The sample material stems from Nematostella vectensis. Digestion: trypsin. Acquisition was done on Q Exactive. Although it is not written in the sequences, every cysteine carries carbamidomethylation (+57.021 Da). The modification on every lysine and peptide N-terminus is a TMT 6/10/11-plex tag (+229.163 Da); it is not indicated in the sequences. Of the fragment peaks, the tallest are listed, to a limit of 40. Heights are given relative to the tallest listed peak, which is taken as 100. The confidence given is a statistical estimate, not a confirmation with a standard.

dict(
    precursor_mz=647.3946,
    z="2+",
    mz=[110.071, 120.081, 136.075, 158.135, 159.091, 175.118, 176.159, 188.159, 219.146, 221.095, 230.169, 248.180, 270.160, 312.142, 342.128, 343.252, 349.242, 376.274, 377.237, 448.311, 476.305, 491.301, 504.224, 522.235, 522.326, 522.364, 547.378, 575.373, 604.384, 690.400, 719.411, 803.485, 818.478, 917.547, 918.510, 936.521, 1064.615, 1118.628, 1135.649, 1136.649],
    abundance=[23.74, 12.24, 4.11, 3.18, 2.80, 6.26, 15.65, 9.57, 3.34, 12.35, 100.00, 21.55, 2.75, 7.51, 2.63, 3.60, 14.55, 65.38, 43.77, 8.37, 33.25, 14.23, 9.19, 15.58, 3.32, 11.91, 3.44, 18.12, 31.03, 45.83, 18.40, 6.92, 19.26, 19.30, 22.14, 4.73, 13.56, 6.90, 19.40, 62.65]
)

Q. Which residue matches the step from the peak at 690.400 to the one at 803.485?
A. The observed gap, 113.085, agrees with the residue mass of leucine or isoleucine (L/I), 113.084.

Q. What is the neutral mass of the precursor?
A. 1292.775 Da. Working: subtract the proton mass 1.00728 from the m/z, then multiply by 2.

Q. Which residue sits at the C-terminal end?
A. Lysine [K].

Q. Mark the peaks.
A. y1 = 376.274; y2 = 491.301; y3 = 604.384; y4 = 719.411; y5 = 818.478; y6 = 917.547; b1 = 377.237; b2 = 476.305; b3 = 575.373; b4 = 690.400; b5 = 803.485; b6 = 918.510; a1 = 349.242; a2 = 448.311; a3 = 547.378; imm F = 120.081; whole tag = 230.169

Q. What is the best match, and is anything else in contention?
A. FVVDIDK
Posterior probability: 99%

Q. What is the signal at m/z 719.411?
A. m/z 719.411, ion y4, the last 4 residues (DIDK), charge 1+.

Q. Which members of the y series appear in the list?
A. y1, y2, y3, y4, y5 and y6.

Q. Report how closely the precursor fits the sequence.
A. Theoretical m/z = 647.3946, thus error = 0.0 ppm.

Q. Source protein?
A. 26S proteasome regulatory subunit 8 (NEMVEDRAFT_v1g196829, A7RGH4), residues 87 to 93.